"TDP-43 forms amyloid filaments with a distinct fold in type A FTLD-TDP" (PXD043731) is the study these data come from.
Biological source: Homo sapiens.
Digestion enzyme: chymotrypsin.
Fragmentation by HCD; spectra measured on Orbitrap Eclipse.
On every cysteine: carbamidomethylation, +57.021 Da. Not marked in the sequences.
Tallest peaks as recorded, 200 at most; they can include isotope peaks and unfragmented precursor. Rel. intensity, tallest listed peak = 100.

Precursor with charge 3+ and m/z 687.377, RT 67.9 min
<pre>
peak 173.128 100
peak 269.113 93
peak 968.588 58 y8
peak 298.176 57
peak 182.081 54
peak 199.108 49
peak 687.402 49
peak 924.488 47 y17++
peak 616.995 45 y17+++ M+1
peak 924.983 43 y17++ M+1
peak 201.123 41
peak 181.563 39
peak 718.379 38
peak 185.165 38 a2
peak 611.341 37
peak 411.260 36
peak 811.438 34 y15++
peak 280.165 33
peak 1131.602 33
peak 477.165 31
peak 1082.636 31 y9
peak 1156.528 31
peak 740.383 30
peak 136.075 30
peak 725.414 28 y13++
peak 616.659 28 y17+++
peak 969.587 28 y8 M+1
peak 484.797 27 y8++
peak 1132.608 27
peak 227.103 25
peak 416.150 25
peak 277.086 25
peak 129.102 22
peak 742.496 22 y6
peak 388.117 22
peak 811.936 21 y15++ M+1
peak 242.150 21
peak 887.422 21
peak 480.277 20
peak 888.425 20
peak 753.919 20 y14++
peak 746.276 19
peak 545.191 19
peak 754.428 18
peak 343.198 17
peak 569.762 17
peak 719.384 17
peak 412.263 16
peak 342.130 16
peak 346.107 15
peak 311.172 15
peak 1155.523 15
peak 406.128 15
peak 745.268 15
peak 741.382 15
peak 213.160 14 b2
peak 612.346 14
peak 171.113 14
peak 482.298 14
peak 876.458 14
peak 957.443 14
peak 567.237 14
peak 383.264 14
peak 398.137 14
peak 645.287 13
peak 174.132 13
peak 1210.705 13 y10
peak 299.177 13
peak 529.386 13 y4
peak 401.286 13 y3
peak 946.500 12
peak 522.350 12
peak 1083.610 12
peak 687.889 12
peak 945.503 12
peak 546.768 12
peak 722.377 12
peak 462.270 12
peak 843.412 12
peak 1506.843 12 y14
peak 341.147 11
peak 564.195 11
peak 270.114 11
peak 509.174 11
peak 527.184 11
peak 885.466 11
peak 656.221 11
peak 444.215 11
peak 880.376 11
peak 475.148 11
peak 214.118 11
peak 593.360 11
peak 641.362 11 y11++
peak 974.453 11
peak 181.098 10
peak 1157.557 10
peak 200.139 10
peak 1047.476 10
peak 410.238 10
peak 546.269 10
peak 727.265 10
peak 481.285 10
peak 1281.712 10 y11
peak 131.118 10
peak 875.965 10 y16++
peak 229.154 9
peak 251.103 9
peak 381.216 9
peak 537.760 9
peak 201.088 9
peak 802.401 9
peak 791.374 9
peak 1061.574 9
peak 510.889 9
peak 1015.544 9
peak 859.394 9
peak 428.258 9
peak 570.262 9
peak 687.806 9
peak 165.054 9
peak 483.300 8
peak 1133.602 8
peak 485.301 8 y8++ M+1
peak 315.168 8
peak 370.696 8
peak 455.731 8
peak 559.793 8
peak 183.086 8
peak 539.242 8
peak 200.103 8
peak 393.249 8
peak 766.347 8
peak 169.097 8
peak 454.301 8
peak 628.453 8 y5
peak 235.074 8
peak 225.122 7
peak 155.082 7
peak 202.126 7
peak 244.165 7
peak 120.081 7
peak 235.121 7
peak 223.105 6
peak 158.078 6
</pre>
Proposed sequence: VIPEDGPAAQNPENVKRLL 0.99
Modified residues: none | Formula: C90H150N26O29 | Theoretical neutral mass: 2059.1062 Da | Bonds covered: 13 of 18 | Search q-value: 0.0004 | Neutral mass: 2059.109 Da | Cleavage: one end was not made by the enzyme | Order taken from the database: V1-I2, P7-A8, P12-E13, R17-L19